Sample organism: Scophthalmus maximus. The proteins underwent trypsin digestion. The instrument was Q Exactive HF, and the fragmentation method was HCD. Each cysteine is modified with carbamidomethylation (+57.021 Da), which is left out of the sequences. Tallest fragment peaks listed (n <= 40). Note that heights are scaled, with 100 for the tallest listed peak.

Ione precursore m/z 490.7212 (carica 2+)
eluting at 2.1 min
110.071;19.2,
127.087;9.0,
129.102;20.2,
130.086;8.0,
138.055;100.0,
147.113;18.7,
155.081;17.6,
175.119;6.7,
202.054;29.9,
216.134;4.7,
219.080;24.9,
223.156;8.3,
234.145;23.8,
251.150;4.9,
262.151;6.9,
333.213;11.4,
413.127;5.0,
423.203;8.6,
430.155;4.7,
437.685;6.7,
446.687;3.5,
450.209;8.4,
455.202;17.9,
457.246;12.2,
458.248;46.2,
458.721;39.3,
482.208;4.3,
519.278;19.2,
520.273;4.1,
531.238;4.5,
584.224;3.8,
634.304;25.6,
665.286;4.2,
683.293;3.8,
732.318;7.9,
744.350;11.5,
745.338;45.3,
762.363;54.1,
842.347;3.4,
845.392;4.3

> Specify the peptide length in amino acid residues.
9 residues long.

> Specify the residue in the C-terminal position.
It is lysine (K).

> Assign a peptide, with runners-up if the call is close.
AM(ox)QDGEVSK
Match probability: 99%

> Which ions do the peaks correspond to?
| m/z | ion |
|---|---|
| 129.102 | y1-H2O |
| 130.086 | y1-NH3 |
| 147.113 | y1 |
| 155.081 | b2-CH4SO |
| 216.134 | y2-H2O |
| 219.080 | b2 |
| 234.145 | y2 |
| 333.213 | y3 |
| 423.203 | y8-CH4SO(2+) |
| 430.155 | int(QDGE) |
| 446.687 | y8-NH3(2+) |
| 455.202 | y8(2+) |
| 458.721 | p-CH4SO(2+) |
| 482.208 | p-NH3(2+) |
| 519.278 | y5 |
| 634.304 | y6 |
| 744.350 | y7-H2O |
| 745.338 | y7-NH3 |
| 762.363 | y7 |

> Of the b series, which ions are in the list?
b2.